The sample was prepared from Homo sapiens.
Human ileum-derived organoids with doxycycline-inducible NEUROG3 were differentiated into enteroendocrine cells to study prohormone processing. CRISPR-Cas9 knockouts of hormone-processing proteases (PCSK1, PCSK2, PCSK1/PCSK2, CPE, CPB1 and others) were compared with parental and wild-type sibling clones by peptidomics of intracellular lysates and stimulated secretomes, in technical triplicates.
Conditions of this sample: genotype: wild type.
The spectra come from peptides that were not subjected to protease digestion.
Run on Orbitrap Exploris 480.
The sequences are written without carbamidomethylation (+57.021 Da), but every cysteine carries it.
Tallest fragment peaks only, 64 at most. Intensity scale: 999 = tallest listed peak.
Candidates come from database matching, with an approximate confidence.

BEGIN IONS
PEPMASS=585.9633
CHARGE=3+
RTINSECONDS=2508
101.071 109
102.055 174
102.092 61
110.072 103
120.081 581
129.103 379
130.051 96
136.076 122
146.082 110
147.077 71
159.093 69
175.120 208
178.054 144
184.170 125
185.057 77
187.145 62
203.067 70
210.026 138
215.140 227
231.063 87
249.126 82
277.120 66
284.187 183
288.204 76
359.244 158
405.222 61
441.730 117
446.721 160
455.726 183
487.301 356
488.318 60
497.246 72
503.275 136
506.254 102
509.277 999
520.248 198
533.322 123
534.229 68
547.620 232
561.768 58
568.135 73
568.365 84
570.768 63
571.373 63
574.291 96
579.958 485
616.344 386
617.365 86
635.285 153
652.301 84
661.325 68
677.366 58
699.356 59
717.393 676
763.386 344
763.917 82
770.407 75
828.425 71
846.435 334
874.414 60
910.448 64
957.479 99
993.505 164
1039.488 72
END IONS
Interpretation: DDFRTKFETEQALR (prob. 99%)
Formula: C76H118N22O26
Mass error: +5.3 ppm
Backbone bonds with an ion: 12 of 13
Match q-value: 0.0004
Order not shown by the fragments: F3-R4
Identified fragments: y1 175.12, y2 288.20, y3 359.24, y4 487.30, y5 616.34, y6 717.39, y7 846.44, y8 993.51, y12+++ 509.28, y13+++ 547.62, b2 231.06, b4 534.23, b5 635.29, b7 910.45, b7++ 455.73, b8 1039.49, b8++ 520.25, b9++ 570.77, y7-H2O 828.43, b7-H2O++ 446.72, b9-H2O++ 561.77, a2 203.07, p-H2O+++ 579.96, int. FE-CO 249.13, int. FE 277.12, int. FRTK 533.32, imm(Q) 101.07, imm(E) 102.06, imm(F) 120.08